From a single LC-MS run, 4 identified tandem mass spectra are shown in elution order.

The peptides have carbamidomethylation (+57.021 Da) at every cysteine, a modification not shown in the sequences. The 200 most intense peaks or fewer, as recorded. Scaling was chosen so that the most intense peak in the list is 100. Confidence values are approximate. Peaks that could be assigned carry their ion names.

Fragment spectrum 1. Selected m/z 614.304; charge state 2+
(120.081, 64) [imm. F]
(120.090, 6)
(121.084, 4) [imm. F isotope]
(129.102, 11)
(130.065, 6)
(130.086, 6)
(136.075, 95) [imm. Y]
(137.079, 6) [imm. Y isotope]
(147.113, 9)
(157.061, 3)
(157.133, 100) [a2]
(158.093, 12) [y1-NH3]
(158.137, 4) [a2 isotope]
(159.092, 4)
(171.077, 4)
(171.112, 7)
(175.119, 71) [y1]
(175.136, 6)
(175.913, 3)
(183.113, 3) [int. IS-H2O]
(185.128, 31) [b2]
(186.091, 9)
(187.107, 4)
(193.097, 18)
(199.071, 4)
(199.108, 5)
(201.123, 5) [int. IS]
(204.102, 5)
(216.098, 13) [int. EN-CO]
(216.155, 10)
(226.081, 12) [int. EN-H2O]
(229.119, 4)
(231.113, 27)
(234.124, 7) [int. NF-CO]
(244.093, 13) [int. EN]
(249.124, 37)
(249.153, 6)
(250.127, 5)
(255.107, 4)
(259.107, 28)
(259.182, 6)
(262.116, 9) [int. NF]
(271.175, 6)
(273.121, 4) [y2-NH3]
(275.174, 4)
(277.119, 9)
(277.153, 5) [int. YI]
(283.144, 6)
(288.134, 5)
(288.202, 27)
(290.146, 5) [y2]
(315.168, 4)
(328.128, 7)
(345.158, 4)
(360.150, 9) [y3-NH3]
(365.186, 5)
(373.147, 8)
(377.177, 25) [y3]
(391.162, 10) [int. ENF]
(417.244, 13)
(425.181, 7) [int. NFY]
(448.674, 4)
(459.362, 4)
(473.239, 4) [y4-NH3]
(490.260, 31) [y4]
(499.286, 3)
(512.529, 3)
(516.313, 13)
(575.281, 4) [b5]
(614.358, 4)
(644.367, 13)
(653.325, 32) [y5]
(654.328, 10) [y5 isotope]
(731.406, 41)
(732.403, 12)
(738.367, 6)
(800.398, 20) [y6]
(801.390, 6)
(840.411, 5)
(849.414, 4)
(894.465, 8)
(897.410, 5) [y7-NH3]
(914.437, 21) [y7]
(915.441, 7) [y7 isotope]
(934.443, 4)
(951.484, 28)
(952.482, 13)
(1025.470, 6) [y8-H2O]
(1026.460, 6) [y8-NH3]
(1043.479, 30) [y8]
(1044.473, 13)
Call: AIENFYISDR 0.99

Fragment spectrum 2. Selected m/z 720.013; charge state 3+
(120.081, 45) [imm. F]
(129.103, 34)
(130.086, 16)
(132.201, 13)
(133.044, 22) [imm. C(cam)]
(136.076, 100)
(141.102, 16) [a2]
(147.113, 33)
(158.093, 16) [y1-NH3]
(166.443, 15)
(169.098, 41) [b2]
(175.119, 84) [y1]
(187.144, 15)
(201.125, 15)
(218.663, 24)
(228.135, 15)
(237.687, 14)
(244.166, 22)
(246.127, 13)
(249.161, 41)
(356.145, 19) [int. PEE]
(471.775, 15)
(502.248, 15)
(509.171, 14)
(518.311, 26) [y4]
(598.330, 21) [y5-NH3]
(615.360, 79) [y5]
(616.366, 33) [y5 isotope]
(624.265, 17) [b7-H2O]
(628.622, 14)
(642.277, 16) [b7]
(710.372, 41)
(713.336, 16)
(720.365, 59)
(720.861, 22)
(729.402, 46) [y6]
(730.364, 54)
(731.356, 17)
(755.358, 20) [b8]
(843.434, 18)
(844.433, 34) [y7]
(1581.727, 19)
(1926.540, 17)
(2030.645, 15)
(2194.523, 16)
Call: APEEGGTLVCAQTDNPPVFR 0.90

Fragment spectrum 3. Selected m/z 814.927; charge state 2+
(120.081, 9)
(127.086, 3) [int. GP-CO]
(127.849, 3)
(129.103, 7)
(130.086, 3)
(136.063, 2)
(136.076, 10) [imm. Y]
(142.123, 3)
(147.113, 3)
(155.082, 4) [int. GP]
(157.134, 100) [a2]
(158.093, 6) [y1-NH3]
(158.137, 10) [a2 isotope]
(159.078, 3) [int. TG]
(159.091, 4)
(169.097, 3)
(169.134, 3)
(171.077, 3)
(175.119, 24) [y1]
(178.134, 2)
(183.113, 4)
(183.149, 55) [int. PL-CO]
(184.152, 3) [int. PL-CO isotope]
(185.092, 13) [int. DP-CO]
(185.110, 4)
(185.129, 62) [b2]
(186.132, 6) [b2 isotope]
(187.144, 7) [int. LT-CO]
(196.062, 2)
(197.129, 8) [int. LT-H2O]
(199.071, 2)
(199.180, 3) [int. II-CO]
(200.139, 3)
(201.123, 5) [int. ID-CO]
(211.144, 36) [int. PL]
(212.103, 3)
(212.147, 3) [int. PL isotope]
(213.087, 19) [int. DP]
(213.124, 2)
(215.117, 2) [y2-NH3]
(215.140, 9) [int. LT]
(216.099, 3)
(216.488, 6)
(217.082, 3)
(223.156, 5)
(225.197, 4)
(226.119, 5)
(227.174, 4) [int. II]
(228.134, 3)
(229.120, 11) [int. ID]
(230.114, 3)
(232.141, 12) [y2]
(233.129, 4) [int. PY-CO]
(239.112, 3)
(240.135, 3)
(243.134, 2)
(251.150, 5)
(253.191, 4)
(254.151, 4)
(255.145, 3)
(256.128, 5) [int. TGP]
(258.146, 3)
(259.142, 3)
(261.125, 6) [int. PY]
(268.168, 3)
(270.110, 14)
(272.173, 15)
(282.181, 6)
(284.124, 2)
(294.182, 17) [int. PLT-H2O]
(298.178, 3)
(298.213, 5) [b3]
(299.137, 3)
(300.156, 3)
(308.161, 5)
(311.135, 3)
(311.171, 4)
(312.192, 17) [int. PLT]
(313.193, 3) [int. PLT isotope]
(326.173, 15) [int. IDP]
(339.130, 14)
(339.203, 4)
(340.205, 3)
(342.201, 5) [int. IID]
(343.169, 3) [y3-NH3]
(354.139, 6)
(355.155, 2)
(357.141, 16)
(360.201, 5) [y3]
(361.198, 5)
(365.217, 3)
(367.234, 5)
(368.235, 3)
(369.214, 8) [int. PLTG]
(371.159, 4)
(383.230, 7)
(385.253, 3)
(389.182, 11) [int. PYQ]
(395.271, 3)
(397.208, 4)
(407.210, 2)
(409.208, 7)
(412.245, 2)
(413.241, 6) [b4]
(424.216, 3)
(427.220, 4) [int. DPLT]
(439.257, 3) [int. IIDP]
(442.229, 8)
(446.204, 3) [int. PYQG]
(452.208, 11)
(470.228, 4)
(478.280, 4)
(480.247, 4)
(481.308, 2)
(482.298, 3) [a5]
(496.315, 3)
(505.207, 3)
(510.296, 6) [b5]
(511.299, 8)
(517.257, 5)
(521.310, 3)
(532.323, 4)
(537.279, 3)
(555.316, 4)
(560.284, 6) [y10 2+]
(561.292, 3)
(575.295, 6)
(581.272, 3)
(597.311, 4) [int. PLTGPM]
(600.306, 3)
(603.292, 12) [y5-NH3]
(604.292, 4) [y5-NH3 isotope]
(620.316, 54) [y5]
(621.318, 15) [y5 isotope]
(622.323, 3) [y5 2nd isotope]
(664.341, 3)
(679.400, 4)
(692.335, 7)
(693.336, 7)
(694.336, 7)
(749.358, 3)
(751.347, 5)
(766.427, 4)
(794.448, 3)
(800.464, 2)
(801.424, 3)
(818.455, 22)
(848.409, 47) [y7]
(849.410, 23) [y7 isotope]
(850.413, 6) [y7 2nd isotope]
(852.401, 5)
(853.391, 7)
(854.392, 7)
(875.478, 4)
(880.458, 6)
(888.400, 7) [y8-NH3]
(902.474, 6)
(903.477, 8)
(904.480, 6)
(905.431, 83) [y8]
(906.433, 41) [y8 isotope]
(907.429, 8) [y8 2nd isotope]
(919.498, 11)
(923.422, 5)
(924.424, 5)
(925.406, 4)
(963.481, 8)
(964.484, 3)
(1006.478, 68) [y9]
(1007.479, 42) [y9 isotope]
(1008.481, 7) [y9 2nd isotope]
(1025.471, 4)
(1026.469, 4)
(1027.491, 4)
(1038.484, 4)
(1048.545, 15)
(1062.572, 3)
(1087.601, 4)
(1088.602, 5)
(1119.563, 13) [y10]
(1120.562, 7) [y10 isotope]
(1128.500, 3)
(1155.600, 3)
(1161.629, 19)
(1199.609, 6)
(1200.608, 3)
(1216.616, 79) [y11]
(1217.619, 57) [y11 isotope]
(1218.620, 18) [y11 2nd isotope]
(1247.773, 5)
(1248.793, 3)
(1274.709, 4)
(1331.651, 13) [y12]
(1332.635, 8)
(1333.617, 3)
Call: AIIDPLTGPMPYQGR 0.99
Probable second peptide in the scan: SEHPQLPLIAINTTAGTASEMTR [z=3] - 217.082 -> b2; 354.139 -> b3; 407.210 -> y3; 692.335 -> b6; 902.474 -> b8; 923.422 -> y9

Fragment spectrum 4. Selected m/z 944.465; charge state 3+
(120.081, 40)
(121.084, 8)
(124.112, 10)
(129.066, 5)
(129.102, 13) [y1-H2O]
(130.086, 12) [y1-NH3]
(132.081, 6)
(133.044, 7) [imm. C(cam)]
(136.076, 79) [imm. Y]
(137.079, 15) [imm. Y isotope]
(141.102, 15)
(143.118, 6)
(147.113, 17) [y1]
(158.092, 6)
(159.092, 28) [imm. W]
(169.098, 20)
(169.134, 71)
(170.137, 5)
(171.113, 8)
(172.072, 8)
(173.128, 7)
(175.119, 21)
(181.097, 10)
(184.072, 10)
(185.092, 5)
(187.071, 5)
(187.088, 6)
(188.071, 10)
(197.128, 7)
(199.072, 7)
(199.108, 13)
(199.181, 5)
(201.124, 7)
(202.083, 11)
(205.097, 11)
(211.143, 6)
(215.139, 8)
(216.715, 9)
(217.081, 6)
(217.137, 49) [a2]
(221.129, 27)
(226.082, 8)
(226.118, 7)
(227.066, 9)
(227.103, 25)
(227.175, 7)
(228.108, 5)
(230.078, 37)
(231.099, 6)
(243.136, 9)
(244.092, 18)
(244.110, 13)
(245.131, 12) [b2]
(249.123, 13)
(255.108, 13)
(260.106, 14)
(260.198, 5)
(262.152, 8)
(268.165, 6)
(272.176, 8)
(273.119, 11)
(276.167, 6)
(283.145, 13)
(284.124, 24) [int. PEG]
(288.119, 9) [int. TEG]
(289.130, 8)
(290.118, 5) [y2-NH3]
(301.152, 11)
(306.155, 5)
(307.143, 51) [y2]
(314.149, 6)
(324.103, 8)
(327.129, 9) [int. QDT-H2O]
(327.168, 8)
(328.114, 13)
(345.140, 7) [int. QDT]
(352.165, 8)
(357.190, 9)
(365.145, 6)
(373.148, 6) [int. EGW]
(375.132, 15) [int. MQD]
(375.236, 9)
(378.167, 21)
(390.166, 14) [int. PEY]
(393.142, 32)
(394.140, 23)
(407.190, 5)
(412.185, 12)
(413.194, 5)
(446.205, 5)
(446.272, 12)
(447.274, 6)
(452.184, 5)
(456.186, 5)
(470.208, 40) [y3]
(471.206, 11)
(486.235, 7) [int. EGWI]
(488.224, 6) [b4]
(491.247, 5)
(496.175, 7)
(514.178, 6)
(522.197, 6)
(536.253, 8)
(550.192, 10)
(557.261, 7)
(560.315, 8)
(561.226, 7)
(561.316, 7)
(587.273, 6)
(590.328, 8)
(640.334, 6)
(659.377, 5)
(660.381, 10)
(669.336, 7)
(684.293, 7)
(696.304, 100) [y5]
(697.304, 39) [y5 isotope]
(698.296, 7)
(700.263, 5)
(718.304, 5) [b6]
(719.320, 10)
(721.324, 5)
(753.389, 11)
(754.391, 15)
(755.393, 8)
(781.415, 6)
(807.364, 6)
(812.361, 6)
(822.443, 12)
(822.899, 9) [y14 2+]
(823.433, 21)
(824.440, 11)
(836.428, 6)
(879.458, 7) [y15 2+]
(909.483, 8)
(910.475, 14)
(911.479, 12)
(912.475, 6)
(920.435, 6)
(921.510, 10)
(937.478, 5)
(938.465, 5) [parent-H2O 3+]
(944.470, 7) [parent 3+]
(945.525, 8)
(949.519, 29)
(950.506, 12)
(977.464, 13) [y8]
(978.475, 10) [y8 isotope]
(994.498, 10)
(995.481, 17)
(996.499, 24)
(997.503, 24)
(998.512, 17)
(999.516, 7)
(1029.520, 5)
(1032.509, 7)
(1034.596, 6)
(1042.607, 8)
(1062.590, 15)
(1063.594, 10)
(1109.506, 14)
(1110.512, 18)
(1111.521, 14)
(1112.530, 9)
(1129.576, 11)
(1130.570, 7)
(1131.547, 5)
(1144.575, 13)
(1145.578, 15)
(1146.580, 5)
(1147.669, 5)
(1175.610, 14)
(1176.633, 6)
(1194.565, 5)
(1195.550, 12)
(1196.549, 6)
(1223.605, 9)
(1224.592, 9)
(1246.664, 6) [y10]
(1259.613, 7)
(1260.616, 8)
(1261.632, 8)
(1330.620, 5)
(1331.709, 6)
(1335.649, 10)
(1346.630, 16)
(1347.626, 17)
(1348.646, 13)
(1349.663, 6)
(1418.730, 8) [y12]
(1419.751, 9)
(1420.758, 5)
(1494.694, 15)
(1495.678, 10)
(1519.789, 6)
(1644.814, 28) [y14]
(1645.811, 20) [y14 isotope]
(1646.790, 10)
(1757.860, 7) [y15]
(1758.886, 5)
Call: LMQDTEGWILPEGDRIPAIPEYCK 0.90
Probable second peptide in the scan: YDGFVHSIGFAPADQLDGDYVNAVTR [z=3] - 175.119 -> y1; 276.167 -> y2; 375.236 -> y3; 446.272 -> y4; 560.315 -> y5; 719.320 -> b6; 822.443 -> y7; 937.478 -> y8; 994.498 -> y9; 1194.565 -> b11

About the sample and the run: The study covers Candida albicans and Proteus mirabilis HI4320. Proteolysis was carried out with trypsin. Data acquired on Q Exactive HF.